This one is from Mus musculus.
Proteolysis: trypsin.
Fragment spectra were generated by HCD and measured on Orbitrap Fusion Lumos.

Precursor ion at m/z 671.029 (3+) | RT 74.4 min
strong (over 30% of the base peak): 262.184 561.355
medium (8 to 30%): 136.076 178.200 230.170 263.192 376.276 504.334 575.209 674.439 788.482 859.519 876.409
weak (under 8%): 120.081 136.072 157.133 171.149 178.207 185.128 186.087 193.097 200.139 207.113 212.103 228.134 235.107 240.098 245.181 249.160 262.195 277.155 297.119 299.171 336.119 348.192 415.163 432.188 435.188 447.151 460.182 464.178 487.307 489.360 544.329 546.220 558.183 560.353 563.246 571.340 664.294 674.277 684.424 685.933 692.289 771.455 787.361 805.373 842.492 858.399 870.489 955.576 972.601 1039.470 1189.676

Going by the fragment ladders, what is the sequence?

Precursor m/z 671.029 at 3+ works out to 2010.065 Da neutral mass.

y-ion series, C-terminus onward, starting at 19.018 (water plus a proton):
y1 376.276: +357.258 = K(+229.16)
y2 504.334: +128.058 = Q
y3 561.355: +57.021 = G
y4 674.439: +113.084 = L/I
y5 788.482: +114.043 = N
y6 859.519: +71.037 = A
y7 972.601: +113.082 = L/I
Gap between the last y ion and the whole peptide (MH+): 1038.47 = an unread stretch

b series, read from the N-terminus, beginning at a proton (1.007):
b 692.289: +691.282 = an unread stretch
b 805.373: +113.084 = L/I
b 876.409: +71.036 = A
b 1039.470: +163.061 = Y

Reading, N- to C-terminus: <691.282>LAYLANLGQK(tmt) (unresolved stretches are given as masses). I and L are not distinguished.

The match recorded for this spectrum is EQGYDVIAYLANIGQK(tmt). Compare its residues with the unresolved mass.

Gap 691.282 -> EQGYDV (691.281)
The whole peptide comes to 2010.062 Da, against 2010.065 measured.

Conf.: confident
Ion assignments:
- imm. Y, 136.08
- int. IA-CO, 157.13
- int. IA, 185.13
- int. QG, 186.09
- int. NI-CO, 200.14
- int. AY-CO, 207.11
- int. NI, 228.13
- cleaved tag, 230.17
- int. AY, 235.11
- b2-H2O, 240.10
- int. YL-CO, 249.16
- int. YL, 277.16
- b3-H2O, 297.12
- int. LAN, 299.17
- int. GYD, 336.12
- int. IAY, 348.19
- y1, 376.28
- int. GYDV, 435.19
- b4-H2O, 460.18
- int. QGYD, 464.18
- y2-NH3, 487.31
- y2, 504.33
- y3-NH3, 544.33
- y3, 561.36
- b5-H2O, 575.21
- a6, 664.29
- b6-H2O, 674.28
- y4, 674.44
- b6, 692.29
- y5-NH3, 771.46
- b7-H2O, 787.36
- y5, 788.48
- b7, 805.37
- y6-NH3, 842.49
- b8-H2O, 858.40
- y6, 859.52
- b8, 876.41
- y7-NH3, 955.58
- y7, 972.60
- b9, 1039.47
- y9-NH3, 1189.68